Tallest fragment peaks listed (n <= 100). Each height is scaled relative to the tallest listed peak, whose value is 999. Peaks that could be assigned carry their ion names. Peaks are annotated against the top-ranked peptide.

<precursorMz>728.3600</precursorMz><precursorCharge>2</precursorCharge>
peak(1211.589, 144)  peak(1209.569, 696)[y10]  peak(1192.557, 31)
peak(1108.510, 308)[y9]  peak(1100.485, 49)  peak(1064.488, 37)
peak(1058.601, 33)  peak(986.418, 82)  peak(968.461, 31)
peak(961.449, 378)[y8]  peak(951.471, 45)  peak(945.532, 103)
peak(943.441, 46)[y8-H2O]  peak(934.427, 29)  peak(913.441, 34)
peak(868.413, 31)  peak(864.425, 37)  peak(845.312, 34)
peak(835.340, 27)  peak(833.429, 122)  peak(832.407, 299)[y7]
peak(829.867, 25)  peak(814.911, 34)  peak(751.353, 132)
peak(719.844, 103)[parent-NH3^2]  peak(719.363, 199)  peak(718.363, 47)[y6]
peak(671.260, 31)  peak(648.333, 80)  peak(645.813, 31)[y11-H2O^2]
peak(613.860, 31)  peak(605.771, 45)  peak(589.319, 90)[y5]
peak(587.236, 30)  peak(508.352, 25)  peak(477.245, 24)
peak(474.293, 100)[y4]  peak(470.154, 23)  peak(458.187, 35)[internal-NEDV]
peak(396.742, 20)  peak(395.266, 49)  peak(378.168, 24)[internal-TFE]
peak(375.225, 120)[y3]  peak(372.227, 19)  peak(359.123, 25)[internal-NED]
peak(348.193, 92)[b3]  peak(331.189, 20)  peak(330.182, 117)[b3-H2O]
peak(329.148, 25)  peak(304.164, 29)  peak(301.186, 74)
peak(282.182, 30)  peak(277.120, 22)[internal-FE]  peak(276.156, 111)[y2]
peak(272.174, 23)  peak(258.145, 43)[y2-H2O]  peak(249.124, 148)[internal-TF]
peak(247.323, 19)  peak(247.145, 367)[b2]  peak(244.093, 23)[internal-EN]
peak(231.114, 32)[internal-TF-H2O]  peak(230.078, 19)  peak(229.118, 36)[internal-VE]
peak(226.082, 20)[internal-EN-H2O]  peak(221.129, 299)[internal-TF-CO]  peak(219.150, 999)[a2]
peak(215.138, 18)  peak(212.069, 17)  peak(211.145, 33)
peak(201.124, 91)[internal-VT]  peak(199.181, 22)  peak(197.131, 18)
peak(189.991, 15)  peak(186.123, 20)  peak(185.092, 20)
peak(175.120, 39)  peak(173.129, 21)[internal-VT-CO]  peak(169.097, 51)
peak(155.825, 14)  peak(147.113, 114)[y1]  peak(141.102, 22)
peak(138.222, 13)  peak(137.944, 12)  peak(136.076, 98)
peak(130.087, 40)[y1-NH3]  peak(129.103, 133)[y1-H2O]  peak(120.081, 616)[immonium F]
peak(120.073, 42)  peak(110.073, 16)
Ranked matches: {"FVTFENEDVVEK": "99%"}
Formula: C66H98N14O23 | Monoisotopic mass: 1454.6929 Da | Precursor error: +8.6 ppm | Matched intensity: 71% | Bond coverage: 10 of 11 | Organism: Homo sapiens | Order not fixed by the main ion series: F1-V2

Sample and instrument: The analysed material came from Homo sapiens. Fragment ions were generated by HCD.